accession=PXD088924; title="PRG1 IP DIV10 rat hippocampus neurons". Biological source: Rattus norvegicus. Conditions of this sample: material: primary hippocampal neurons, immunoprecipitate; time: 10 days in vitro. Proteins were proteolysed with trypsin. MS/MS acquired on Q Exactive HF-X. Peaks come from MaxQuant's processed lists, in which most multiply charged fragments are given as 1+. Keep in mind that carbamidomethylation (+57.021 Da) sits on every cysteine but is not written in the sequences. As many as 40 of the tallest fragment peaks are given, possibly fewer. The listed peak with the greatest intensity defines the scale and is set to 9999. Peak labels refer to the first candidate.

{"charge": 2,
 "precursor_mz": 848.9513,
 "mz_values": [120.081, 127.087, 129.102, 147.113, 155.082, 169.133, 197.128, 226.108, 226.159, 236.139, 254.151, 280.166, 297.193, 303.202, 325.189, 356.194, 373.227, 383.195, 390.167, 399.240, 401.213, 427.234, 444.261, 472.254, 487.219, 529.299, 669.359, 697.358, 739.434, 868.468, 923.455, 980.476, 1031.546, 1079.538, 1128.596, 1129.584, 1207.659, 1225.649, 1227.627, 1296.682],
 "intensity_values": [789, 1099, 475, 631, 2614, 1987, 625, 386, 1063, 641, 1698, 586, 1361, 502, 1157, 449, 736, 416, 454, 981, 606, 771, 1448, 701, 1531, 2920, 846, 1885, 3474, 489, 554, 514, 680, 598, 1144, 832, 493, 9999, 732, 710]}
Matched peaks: 120.081 = imm. F, 127.087 = a2, 129.102 = y1-H2O, 147.113 = y1, 155.082 = b2, 169.133 = int. PV-CO, 197.128 = int. PV, 226.159 = a3, 236.139 = b3-H2O, 254.151 = b3, 303.202 = y3, 373.227 = a4, 383.195 = int. PEGV, 390.167 = int. PYE, 401.213 = b4, 444.261 = a5, 472.254 = b5, 487.219 = int. PPYE, 529.299 = y5, 697.358 = int. PPYEPL, 739.434 = y7, 868.468 = y8, 1031.546 = y9, 1128.596 = y10, 1225.649 = y11, 1296.682 = y12
ID: GPVFAPPYEPLPEGVK
Reliability: 99%
Modifications: none
Molecular formula: C82H121N17O22
Explained intensity: 79%
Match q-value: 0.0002